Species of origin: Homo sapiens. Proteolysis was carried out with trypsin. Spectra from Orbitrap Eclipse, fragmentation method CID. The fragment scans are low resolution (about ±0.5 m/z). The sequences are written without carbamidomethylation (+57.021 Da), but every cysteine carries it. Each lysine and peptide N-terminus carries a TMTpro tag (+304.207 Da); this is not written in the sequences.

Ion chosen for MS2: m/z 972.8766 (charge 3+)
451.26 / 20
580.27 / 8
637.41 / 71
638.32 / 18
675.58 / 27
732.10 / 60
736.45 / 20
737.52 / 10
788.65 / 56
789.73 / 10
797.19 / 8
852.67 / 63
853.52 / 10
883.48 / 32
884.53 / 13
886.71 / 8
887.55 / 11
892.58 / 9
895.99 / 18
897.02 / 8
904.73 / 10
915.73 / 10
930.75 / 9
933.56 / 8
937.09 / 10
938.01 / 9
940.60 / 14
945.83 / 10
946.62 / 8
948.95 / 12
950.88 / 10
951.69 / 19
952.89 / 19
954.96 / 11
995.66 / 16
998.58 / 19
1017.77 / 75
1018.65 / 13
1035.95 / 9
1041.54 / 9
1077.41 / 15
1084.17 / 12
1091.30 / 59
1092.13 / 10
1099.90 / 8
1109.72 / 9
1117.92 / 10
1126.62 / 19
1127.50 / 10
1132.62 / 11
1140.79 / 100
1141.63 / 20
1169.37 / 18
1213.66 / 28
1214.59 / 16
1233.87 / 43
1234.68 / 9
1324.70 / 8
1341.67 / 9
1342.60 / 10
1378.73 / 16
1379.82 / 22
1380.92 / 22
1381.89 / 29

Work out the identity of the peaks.
y1 +K at 451.26; y2 +E at 580.27; y3 +G at 637.41; y4 +V at 736.45; y5 +F at 883.48; y6 +D at 998.58; y7 +Q at 1126.62; y8 +S at 1213.66; y9 +Q at 1341.67; b3 +KEE at 995.66; b6^2+ +PQE at 675.58; b7^2+ +L at 732.10; b8^2+ +L at 788.65; b9^2+ +Q at 852.67; b10^2+ +S at 895.99; b12^2+ +QD at 1017.77; b13^2+ +F at 1091.30; b14^2+ +V at 1140.79; b15^2+ +G at 1169.37; b16^2+ +E at 1233.87; y9-NH3 at 1324.70; y3 13C at 638.32; y5 13C at 884.53; y7 13C at 1127.50; y8 13C at 1214.59

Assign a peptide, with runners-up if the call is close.
  KEEPQELLQSQDFVGEK: almost certain

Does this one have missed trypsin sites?
Yes, 1: after K1.

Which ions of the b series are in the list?
b3, b6, b7, b8, b9, b10, b12, b13, b14, b15 and b16.